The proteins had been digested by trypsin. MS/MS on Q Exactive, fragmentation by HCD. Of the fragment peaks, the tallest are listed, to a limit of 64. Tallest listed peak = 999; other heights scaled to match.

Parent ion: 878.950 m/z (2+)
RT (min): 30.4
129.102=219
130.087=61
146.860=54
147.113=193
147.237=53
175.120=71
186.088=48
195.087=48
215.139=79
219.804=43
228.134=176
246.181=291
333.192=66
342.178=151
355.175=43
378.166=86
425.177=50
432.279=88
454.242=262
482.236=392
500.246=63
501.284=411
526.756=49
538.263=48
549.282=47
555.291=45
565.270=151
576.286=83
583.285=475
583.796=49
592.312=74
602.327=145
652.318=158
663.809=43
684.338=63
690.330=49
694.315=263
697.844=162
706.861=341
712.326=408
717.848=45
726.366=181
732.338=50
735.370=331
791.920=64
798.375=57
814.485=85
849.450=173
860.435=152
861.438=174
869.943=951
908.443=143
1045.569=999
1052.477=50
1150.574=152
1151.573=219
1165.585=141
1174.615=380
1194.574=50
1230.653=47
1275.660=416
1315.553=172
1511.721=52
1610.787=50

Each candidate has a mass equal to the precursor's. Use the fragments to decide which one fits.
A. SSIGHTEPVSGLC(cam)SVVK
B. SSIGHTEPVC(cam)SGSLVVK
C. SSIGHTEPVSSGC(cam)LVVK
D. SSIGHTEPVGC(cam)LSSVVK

Choice A, SSIGHTEPVSGLC(cam)SVVK.

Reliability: 99%
Marked peaks:
ion	m/z
y1-H2O	129.102
y1-NH3	130.087
y1	147.113
internal GH	195.087
y2	246.181
internal GHTE	425.177
y4	432.279
a5	454.242
b5	482.236
b11++	526.756
a6	555.291
b6-H2O	565.270
b6	583.285
y5	592.312
b7-H2O	694.315
y13++	706.861
b7	712.326
y14-H2O++	726.366
y14++	735.370
y15++	791.920
y8	849.450
p-H2O++	869.943
b9	908.443
y10	1045.569
b12	1165.585
y11	1174.615
y12	1275.660
b15	1511.721
b16	1610.787